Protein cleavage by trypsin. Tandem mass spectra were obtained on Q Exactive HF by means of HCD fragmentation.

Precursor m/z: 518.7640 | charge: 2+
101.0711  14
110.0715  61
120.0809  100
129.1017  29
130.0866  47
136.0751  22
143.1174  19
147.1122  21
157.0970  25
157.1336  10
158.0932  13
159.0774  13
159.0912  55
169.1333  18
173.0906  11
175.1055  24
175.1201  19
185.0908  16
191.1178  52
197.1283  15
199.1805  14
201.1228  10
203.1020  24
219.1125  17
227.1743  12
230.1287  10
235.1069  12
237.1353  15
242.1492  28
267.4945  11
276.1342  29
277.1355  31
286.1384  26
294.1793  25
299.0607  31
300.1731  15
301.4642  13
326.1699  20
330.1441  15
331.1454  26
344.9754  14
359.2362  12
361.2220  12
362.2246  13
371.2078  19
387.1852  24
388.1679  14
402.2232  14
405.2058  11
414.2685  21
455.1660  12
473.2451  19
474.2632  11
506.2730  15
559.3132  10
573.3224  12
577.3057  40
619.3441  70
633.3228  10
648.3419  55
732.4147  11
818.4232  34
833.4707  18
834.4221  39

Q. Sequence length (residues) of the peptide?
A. A total of 9 residues.

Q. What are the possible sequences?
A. TTWAASPFR 0.99

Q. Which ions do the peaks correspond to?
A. 120.0809 immonium F, 159.0912 immonium W, 648.3419 y6, 577.3057 y5, 834.4221 y7, 175.1055 a2, 203.1020 b2, 175.1201 y1, 185.0908 b2-H2O, 506.2730 y4, 158.0932 y1-NH3

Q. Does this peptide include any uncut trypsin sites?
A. None were missed.